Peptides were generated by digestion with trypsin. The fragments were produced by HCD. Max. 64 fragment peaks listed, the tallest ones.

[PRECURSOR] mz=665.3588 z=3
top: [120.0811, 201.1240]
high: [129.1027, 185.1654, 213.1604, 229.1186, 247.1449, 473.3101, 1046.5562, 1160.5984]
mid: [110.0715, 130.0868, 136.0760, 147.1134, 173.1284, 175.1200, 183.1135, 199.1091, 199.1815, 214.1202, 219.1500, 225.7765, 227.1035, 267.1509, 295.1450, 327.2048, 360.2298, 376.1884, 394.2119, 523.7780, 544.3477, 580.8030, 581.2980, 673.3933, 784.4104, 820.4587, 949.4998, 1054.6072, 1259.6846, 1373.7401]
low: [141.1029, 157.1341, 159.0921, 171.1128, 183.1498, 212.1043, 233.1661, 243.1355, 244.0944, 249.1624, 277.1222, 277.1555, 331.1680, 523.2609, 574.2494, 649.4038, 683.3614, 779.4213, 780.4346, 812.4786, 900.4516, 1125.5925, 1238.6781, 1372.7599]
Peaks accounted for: 120.0811 -> immonium F, 129.1027 -> y(1)-H2O, 130.0868 -> y(1)-NH3, 147.1134 -> y(1), 171.1128 -> internal PT-CO, 185.1654 -> internal VL-CO, 199.1091 -> internal PT, 201.1240 -> a(2), 212.1043 -> internal NP, 213.1604 -> internal VL, 214.1202 -> internal VN, 219.1500 -> internal FV-CO, 227.1035 -> internal PE, 229.1186 -> b(2), 247.1449 -> internal FV, 267.1509 -> internal FF-CO, 295.1450 -> internal FF, 327.2048 -> internal LVN, 360.2298 -> internal FVL, 376.1884 -> b(3), 394.2119 -> internal FFV, 473.3101 -> y(4), 523.2609 -> b(4), 523.7780 -> y(9)++, 544.3477 -> y(5), 574.2494 -> internal PEFEA, 580.8030 -> y(10)++, 673.3933 -> y(6), 820.4587 -> y(7), 949.4998 -> y(8), 1046.5562 -> y(9), 1160.5984 -> y(10), 1372.7599 -> y(12)
Proposed sequence: DLFFVLVNPEFEAPTKK
Estimated probability: 99%
Alternative assignments: n/a
Matched intensity: 78% | Backbone bonds with an ion: 12 of 16 | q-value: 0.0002 | Neutral mass: 1993.055 Da